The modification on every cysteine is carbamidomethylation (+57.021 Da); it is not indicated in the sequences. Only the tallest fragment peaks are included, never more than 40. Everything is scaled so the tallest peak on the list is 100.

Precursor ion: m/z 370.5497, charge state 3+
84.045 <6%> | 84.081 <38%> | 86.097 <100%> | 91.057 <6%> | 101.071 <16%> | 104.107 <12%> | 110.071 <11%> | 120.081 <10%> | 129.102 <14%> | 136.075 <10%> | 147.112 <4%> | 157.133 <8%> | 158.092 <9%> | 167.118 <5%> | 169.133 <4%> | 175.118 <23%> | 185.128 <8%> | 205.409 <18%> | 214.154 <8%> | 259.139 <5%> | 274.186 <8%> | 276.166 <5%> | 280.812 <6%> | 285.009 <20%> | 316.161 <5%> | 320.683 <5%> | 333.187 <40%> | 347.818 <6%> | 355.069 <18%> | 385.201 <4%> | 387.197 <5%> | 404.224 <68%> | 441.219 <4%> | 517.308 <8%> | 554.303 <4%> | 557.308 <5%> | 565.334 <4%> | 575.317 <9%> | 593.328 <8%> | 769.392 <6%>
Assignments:
86.097 → imm L/I
404.224 → y_4
333.187 → y_3
84.081 → imm K-NH3
175.118 → y_1
136.075 → imm Y
575.317 → b_5-H2O
158.092 → y_1-NH3
517.308 → y_5
593.328 → b_5
157.133 → int LA-CO
185.128 → int LA
387.197 → y_4-NH3
316.161 → y_3-NH3
259.139 → y_2-NH3
276.166 → y_2
565.334 → a_5
Likeliest peptide: KIYSTLAGTR
Estimated confidence: 0.99
Formula: C49H84N14O15 | Calculated monoisotopic mass: 1108.6241 Da | Intensity explained: 64% | Backbone bonds with an ion: 5 of 9 | Protein: Electrogenic aspartate/glutamate antiporter SLC25A12, mitochondrial (Slc25a12, Q8BH59) | Protein positions: 234-243 | Protein's organism: Mus musculus | Precursor neutral mass: 1108.627 Da

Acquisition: Species: Mus musculus. The sample was digested using trypsin. Instrument = Q Exactive; fragmentation = HCD.